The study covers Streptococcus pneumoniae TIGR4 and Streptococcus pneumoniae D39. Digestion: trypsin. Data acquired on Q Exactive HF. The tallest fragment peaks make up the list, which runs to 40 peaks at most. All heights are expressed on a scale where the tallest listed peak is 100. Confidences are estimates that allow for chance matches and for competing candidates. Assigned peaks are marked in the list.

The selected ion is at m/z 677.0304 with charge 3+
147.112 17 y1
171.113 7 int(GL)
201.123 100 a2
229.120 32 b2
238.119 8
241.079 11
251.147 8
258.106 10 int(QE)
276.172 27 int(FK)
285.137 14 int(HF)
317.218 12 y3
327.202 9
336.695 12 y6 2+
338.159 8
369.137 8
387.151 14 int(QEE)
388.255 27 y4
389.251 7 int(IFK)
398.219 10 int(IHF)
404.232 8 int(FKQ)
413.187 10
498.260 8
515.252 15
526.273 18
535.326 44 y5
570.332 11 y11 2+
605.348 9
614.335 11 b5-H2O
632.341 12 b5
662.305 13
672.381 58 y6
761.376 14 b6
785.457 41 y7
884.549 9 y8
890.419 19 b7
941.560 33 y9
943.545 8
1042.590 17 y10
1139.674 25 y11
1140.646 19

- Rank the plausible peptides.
  DIFKQEEPTGVIHFAGLK
Match probability: 99%